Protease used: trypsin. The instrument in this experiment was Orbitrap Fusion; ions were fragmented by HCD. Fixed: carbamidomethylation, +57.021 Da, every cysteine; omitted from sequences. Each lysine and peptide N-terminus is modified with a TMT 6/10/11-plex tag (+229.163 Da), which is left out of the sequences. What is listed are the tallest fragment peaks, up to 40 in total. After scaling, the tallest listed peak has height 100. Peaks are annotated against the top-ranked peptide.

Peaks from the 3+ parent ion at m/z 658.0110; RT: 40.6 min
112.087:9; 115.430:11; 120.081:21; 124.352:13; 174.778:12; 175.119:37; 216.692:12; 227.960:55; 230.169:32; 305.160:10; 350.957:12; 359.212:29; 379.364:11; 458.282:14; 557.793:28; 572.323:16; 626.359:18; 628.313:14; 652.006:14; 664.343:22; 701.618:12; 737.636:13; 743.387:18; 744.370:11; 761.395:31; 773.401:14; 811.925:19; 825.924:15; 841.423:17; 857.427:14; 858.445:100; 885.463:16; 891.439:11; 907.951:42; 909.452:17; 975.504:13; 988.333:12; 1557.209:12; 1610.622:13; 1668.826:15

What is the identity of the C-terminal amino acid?
That is arginine (R).

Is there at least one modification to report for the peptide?
None.

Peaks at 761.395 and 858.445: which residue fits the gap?
That is a gap of 97.050, so it matches proline (P) (residue mass 97.053).

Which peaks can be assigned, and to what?
  112.087 immonium R-NH3
  120.081 immonium F
  175.119 y1
  230.169 whole tag
  305.160 y2-NH3
  359.212 b1
  458.282 b2
  557.793 b8^2
  572.323 b3
  652.006 prec-H2O^3
  664.343 y6
  743.387 b5
  744.370 y7-NH3
  761.395 y7
  773.401 b13-H2O^2
  825.924 b14^2
  841.423 y8-NH3
  857.427 b6
  858.445 y8

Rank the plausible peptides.
1. EVNNGNTRPPPASSFR	0.99

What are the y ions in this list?
y1, y6, y7 and y8.

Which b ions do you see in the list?
b1, b2, b3, b5, b6, b8 and b14.

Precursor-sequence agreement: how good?
The error is -0.7 ppm relative to the theoretical m/z of 658.0115.